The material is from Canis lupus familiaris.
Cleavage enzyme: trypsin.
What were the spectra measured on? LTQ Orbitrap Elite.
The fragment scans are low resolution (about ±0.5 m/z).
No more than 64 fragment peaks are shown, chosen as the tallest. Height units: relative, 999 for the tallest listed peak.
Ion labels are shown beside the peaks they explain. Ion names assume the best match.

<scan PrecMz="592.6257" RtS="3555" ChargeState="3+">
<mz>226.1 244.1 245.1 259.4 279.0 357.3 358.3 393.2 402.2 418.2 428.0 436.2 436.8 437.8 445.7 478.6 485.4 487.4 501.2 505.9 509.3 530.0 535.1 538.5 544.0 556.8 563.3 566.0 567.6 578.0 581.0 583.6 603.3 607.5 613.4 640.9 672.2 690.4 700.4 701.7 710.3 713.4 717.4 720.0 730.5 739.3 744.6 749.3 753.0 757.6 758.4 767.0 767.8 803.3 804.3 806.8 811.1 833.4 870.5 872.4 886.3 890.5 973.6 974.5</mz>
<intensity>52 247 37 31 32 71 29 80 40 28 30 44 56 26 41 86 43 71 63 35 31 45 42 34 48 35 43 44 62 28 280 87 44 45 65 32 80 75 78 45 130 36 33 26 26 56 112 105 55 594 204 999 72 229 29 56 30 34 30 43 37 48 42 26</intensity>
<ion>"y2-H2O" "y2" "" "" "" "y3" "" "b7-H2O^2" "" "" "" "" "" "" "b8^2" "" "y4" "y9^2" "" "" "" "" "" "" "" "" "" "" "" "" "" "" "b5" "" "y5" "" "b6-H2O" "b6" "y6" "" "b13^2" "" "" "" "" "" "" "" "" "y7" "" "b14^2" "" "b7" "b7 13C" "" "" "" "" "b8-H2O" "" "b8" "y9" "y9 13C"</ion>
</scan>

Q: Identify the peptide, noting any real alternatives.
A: HSQSYSLSEGSQQLPK (99%)